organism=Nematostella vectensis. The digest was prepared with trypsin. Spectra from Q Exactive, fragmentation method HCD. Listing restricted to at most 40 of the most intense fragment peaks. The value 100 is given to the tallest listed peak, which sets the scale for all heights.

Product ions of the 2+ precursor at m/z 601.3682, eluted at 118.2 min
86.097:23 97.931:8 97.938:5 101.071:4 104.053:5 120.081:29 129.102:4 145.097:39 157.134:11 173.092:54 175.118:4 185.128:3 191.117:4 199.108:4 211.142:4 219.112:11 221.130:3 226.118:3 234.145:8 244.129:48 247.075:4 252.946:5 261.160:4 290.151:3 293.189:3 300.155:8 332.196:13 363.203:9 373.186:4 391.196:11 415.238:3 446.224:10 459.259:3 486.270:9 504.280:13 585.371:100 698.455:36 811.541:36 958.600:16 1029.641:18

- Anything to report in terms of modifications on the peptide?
  None.

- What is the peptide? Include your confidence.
  TAAFLIPILSR
P(correct): 99%

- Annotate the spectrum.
  imm(L/I) (86.10) | imm(F) (120.08) | a2 (145.10) | b2 (173.09) | y1 (175.12) | internal AF-CO (191.12) | internal IP (211.14) | internal AF (219.11) | b3-H2O (226.12) | b3 (244.13) | internal FL (261.16) | internal AAF (290.15) | y5++ (293.19) | internal AFL (332.20) | a4 (363.20) | b4-H2O (373.19) | b4 (391.20) | b5-H2O (486.27) | b5 (504.28) | y5 (585.37) | y6 (698.46) | y7 (811.54) | y8 (958.60) | y9 (1029.64)

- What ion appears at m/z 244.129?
  At m/z 244.129: b3, corresponding to the first 3 residues (TAA), charge 1+.

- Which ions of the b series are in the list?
  b2, b3, b4 and b5.